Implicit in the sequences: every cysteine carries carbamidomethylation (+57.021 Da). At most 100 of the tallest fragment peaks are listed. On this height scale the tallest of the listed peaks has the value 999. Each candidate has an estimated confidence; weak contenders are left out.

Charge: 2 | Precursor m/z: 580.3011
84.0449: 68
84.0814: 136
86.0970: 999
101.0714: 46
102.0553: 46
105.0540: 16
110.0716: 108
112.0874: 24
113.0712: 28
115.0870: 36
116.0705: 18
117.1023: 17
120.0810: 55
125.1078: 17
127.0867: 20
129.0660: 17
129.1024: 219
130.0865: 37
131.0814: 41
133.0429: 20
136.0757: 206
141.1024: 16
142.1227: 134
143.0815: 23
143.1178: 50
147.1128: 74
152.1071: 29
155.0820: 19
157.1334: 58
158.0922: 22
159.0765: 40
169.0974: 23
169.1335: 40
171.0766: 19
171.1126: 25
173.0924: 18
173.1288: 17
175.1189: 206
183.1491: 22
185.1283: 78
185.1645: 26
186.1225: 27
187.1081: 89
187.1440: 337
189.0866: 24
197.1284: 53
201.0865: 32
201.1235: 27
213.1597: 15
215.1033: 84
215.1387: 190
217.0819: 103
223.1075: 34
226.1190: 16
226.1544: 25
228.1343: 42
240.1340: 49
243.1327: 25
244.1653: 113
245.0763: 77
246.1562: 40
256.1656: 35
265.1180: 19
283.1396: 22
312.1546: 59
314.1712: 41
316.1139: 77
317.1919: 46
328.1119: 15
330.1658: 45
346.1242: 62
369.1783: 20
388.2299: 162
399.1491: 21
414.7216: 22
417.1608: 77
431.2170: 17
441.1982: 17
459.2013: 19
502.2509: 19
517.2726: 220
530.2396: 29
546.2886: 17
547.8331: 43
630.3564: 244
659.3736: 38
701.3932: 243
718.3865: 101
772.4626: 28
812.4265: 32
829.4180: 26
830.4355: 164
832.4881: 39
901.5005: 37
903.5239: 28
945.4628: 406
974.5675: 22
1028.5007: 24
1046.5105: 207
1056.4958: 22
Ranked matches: {"ITDEALEAAAR": "high"}
Elemental formula: C48H82N14O19 | Intensity explained: 62% | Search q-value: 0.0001
Explained peaks:
84.0449: imm E-H2O
86.0970: imm L/I
102.0553: imm E
112.0874: imm R-NH3
115.0870: int(AA-CO)
143.0815: int(AA)
158.0922: y1-NH3
173.0924: int(EA-CO)
175.1189: y1
187.1440: a2
189.0866: int(TD-CO)
197.1284: b2-H2O
201.0865: int(EA)
215.1387: b2
217.0819: int(TD)
243.1327: int(LE)
245.0763: int(DE)
246.1562: y2
312.1546: b3-H2O
314.1712: int(EAL)
316.1139: int(DEA)
317.1919: y3
328.1119: int(TDE-H2O)
330.1658: b3
346.1242: int(TDE)
388.2299: y4
417.1608: int(TDEA)
441.1982: b4-H2O
502.2509: a5
517.2726: y5
530.2396: b5
630.3564: y6
701.3932: y7
812.4265: y8-H2O
830.4355: y8
945.4628: y9
1028.5007: y10-H2O
1046.5105: y10
Likely co-fragmented peptide: LAAAGSTVLVTR, charge 2, m/z 579.85; its peaks: b2 185.1283, b3 256.1656, y8 832.4881, y9 903.5239, y10 974.5675

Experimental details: Organism(s): Moorella thermoacetica ATCC 39073. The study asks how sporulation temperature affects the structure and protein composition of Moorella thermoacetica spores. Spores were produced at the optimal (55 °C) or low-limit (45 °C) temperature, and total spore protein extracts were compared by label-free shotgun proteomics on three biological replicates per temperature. Digestion of the proteins employed trypsin. The fragmentation method was HCD, and the measurements were made on Exactive Plus.